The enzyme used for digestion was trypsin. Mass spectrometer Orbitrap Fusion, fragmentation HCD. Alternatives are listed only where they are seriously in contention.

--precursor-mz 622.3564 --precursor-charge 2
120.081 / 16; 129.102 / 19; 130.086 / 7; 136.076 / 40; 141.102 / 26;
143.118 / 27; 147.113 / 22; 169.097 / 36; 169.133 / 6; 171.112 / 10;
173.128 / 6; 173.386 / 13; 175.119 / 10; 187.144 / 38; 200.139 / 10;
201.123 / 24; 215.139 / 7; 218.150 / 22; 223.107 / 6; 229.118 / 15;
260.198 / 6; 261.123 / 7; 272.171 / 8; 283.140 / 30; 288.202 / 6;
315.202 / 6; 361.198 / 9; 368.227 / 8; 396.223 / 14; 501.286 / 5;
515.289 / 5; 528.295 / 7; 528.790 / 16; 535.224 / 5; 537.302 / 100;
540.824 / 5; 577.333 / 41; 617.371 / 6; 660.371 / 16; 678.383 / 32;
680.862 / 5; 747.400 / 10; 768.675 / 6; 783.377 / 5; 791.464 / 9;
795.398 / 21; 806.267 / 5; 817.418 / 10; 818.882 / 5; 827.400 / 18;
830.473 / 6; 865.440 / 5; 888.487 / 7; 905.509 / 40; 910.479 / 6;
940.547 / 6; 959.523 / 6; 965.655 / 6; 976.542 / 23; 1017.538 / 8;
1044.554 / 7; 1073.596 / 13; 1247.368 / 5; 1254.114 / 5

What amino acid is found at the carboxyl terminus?
K, that is, lysine.

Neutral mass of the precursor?
The value is 1242.698 Da, the product of (m/z − 1.00728) and 2.

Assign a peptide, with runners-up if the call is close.
  GIPANLTPYVAK: 0.99

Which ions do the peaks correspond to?
y1-H2O (129.102), y1-NH3 (130.086), imm Y (136.076), int(PA-CO) (141.102), a2 (143.118), y1 (147.113), int(PA) (169.097), b2 (171.112), int(LT-CO) (187.144), y2-H2O (200.139), y2-NH3 (201.123), int(LT) (215.139), y2 (218.150), int(PY) (261.123), int(PAN) (283.140), int(IPAN) (396.223), y10-H2O++ (528.295), y10-NH3++ (528.790), y10++ (537.302), y5 (577.333), y6-H2O (660.371), y6 (678.383), b8-NH3 (747.400), y7 (791.464), y8-NH3 (888.487), y8 (905.509), y9-NH3 (959.523), y9 (976.542), y10 (1073.596)